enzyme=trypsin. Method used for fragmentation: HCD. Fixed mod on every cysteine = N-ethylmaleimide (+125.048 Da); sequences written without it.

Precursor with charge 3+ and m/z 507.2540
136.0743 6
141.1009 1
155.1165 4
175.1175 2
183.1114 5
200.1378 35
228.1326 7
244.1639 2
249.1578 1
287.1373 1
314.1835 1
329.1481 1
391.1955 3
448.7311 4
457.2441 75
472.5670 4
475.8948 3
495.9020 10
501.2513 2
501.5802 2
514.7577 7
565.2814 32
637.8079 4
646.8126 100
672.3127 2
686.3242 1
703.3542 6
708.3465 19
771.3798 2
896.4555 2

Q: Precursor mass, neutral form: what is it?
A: Taking the proton mass 1.00728 off the m/z and then multiplying by 3 gives 1518.740 Da.

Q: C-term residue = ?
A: Arginine [R].

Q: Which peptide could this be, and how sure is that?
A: NLYTDPLEENRR (prob. 0.99)

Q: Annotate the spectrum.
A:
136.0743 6 imm(Y)
141.1009 1 none
155.1165 4 none
175.1175 2 y1
183.1114 5 none
200.1378 35 a2
228.1326 7 b2
244.1639 2 none
249.1578 1 none
287.1373 1 none
314.1835 1 none
329.1481 1 none
391.1955 3 b3
448.7311 4 y7-NH3^2
457.2441 75 y7^2
472.5670 4 none
475.8948 3 none
495.9020 10 none
501.2513 2 parent-H2O^3
501.5802 2 parent-NH3^3
514.7577 7 y8^2
565.2814 32 y9^2
637.8079 4 y10-H2O^2
646.8126 100 y10^2
672.3127 2 none
686.3242 1 none
703.3542 6 none
708.3465 19 none
771.3798 2 none
896.4555 2 y7-NH3

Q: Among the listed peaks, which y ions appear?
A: y1, y7, y8, y9 and y10.